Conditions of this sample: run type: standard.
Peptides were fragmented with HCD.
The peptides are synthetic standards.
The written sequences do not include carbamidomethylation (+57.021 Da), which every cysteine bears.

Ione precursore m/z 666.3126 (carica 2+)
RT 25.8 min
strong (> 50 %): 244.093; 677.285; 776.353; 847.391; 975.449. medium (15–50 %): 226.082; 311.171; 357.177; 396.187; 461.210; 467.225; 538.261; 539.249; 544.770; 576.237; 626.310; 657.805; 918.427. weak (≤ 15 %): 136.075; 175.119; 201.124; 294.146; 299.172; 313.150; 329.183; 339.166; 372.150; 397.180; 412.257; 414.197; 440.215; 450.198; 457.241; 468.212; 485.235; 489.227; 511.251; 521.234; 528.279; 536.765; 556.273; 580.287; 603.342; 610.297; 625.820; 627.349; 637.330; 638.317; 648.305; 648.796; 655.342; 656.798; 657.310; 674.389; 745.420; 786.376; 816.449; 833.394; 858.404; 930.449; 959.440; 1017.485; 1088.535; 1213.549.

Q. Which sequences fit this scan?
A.
  ENIGAAVTDGNDR - very strong

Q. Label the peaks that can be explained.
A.
175.12,y1+
201.12,internal VT
226.08,b2-H2O+
244.09,b2+
299.17,internal GAAV
329.18,a3+
339.17,b3-H2O+
357.18,b3+
396.19,b4-H2O+
414.20,b4+
457.24,a5+
461.21,y4+
467.23,b5-H2O+
468.21,b5-NH3+
485.24,b5+
528.28,a6+
538.26,b6-H2O+
539.25,b6-NH3+
544.77,y11++
556.27,b6+
576.24,y5+
627.35,a7+
637.33,b7-H2O+
638.32,b7-NH3+
655.34,b7+
657.31,precursor-H2O++
657.81,precursor-NH3++
677.29,y6+
776.35,y7+
847.39,y8+
918.43,y9+
975.45,y10+
1088.54,y11+

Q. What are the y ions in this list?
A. y1, y4, y5, y6, y7, y8, y9, y10 and y11.

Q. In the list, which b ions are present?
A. b2, b3, b4, b5, b6 and b7.